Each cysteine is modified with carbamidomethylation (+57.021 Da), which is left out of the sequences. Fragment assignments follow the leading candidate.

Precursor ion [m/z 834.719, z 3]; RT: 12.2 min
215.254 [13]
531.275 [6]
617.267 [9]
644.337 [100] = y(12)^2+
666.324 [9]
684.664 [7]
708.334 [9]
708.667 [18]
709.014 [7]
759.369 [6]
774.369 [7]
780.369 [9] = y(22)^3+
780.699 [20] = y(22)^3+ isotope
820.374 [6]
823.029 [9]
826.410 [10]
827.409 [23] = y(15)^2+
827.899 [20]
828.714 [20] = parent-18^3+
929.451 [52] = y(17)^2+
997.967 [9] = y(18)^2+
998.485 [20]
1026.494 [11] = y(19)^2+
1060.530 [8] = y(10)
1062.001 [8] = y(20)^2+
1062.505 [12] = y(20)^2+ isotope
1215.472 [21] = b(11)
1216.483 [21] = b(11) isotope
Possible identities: {"YSEAGHGFHNDARPASHHPTSAR": "90%"}
Formula: C106H152N38O34
Share of listed intensity explained: 67%
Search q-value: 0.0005
Protein match: Dienelactone hydrolase domain-containing protein (FRAAL1029, Q0RRX1)
Location: 200-222
Species: Frankia alni
Order taken from the database: S2-E3, G7-F8, H9-D11, A12-R13, P14-R23

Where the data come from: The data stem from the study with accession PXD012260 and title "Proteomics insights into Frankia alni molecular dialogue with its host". The sample was taken from Frankia alni ACN14a. The sample: strain: ACN14a. Enzyme: trypsin. Acquired on Q Exactive.